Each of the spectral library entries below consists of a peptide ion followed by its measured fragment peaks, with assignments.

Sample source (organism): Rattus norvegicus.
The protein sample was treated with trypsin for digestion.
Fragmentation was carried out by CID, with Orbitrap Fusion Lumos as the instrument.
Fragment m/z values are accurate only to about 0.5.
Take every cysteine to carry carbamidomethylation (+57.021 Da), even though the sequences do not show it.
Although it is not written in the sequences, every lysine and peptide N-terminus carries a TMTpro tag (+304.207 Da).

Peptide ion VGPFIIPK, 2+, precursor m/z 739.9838
mz: 376.3, int: 8 a1
mz: 404.3, int: 31 b1
mz: 451.4, int: 15 y1
mz: 461.3, int: 11 b2
mz: 508.3, int: 6
mz: 548.4, int: 100 y2
mz: 549.3, int: 11 y2 13C
mz: 615.2, int: 5
mz: 629.4, int: 5
mz: 661.4, int: 21 y3
mz: 666.6, int: 5
mz: 672.4, int: 4
mz: 686.4, int: 5
mz: 704.3, int: 11
mz: 705.4, int: 15 b4
mz: 716.2, int: 6
mz: 716.9, int: 6
mz: 722.4, int: 28
mz: 723.4, int: 54
mz: 728.2, int: 4
mz: 731.0, int: 19 precursor-H2O++
mz: 774.5, int: 5 y4
mz: 790.5, int: 6 a5
mz: 792.5, int: 5
mz: 818.5, int: 29 b5
mz: 819.5, int: 6 b5 13C
mz: 864.6, int: 7
mz: 931.6, int: 67 b6
mz: 932.6, int: 12 b6 13C
mz: 1018.7, int: 10 y6
mz: 1075.7, int: 30 y7
mz: 1076.6, int: 7 y7 13C
mz: 1317.8, int: 6
mz: 1318.8, int: 9
mz: 1319.8, int: 5
mz: 1320.8, int: 5
mz: 1321.8, int: 5
mz: 1322.8, int: 8
mz: 1323.8, int: 9
mz: 1324.9, int: 6
How sure: 98%

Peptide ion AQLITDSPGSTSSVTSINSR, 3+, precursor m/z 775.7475
mz: 376.2, int: 51 y3 or b1
mz: 418.3, int: 30
mz: 419.3, int: 21
mz: 451.4, int: 27
mz: 489.3, int: 28 y4
mz: 517.4, int: 29 y10-H2O++ or b7++
mz: 546.3, int: 52
mz: 547.3, int: 88
mz: 576.3, int: 65 y5
mz: 577.4, int: 20 y5 13C
mz: 594.3, int: 17 b9++
mz: 617.4, int: 20 b3
mz: 637.9, int: 20 b10++ or y13-H2O++
mz: 646.7, int: 47 y13++
mz: 647.3, int: 17
mz: 670.5, int: 19
mz: 677.3, int: 87 y6
mz: 678.4, int: 26 y6 13C
mz: 679.5, int: 54 b11-H2O++
mz: 688.6, int: 17 b11++
mz: 723.0, int: 44 b12-H2O++
mz: 730.4, int: 58 b4
mz: 731.5, int: 26 b4 13C
mz: 757.6, int: 95
mz: 758.4, int: 41
mz: 759.6, int: 22
mz: 763.8, int: 98
mz: 766.7, int: 41
mz: 816.1, int: 97 b14-H2O++
mz: 831.5, int: 19 b5
mz: 863.4, int: 32 y8
mz: 866.8, int: 18
mz: 875.6, int: 77 b15++
mz: 900.9, int: 18
mz: 910.1, int: 22 b16-H2O++
mz: 946.6, int: 21 b6
mz: 950.4, int: 35 y9
mz: 966.6, int: 100 b17-H2O++ or y19-H2O++
mz: 1033.6, int: 81 b7
mz: 1034.5, int: 24 b7 13C
How sure: 99%